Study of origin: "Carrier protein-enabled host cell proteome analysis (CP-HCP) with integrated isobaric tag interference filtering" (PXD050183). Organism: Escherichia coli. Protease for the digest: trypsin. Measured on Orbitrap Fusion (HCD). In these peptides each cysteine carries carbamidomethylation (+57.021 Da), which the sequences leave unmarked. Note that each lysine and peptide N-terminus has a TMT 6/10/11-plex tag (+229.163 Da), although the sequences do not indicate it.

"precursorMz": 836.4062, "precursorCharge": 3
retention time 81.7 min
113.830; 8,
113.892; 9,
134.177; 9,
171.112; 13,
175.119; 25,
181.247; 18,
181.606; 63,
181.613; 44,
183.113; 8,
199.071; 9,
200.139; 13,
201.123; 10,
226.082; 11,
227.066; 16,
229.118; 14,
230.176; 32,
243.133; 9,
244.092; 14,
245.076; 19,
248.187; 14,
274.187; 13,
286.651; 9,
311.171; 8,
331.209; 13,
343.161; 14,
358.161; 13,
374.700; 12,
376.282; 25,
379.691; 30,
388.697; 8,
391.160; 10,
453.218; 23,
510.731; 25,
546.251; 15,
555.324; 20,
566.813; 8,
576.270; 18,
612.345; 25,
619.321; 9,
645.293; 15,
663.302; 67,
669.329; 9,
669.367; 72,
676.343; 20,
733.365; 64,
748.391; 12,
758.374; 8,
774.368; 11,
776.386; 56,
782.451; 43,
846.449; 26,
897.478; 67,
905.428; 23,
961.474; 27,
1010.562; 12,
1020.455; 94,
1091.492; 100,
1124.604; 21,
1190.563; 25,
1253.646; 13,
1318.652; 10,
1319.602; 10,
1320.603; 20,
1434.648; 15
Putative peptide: EGCSLEDAVENIDIGGPTM(ox)VR
P(correct): 99%
Modified residues: oxidation on M19
Formula: C100[13C]4H172N27[15N]O39S2
Precursor mass error: +3.4 ppm
Cleavages seen: 15 of 20
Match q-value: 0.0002
Protein: Bifunctional purine biosynthesis protein PurH (purH, Q8X611)
Position in protein: 115-135
Taxon: Escherichia coli
Precursor neutral mass: 2506.197 Da
Explained peaks: 171.112 -> internal AV; 175.119 -> y1; 183.113 -> internal SL-H2O; 201.123 -> internal SL; 226.082 -> internal EN-H2O; 227.066 -> internal ED-H2O; 229.118 -> internal VE; 243.133 -> internal LE; 244.092 -> internal EN; 245.076 -> internal ED; 274.187 -> y2; 343.161 -> internal VEN; 358.161 -> internal LED; 555.324 -> y5-CH4SO; 576.270 -> b3; 612.345 -> y6-CH4SO; 619.321 -> y5; 645.293 -> b4-H2O; 663.302 -> b4; 669.367 -> y7-CH4SO; 676.343 -> y6; 733.365 -> y7; 748.391 -> a5; 758.374 -> b5-H2O; 776.386 -> b5; 782.451 -> y8-CH4SO; 846.449 -> y8; 897.478 -> y9-CH4SO; 905.428 -> b6; 961.474 -> y9; 1010.562 -> y10-CH4SO; 1020.455 -> b7; 1091.492 -> b8; 1124.604 -> y11-CH4SO; 1190.563 -> b9; 1253.646 -> y12-CH4SO; 1319.602 -> b10